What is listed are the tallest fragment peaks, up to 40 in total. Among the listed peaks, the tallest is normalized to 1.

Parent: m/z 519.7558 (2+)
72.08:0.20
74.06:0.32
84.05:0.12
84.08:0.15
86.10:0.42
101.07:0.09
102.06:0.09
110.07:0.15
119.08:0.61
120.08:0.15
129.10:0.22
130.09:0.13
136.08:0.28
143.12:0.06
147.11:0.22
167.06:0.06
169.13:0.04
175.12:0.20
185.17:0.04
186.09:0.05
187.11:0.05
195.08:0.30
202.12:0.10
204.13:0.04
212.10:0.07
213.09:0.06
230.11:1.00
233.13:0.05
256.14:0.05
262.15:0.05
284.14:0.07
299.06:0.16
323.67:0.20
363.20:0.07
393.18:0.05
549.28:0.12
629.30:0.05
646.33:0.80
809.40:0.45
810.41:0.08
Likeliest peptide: TQYPWTSR
Chance of being right: 99%
PTMs: none | Formula: C47H67N13O14 | Bond coverage: 6 of 7
Peak annotations: a1 74.06, immonium Q-NH3 84.05, immonium Q 101.07, immonium Y 136.08, y1 175.12, a2 202.12, b2-H2O 212.10, b2-NH3 213.09, b2 230.11, internal PW-CO 256.14, y2 262.15, internal PW 284.14, y5²⁺ 323.67, y3 363.20, b3 393.18, y4 549.28, y5-NH3 629.30, y5 646.33, y6 809.40

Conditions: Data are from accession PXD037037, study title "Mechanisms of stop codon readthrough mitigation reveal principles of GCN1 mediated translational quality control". Organisms in this study: Caenorhabditis elegans and Homo sapiens. Digestion of the proteins employed trypsin. Spectra from Q Exactive HF, fragmentation method HCD.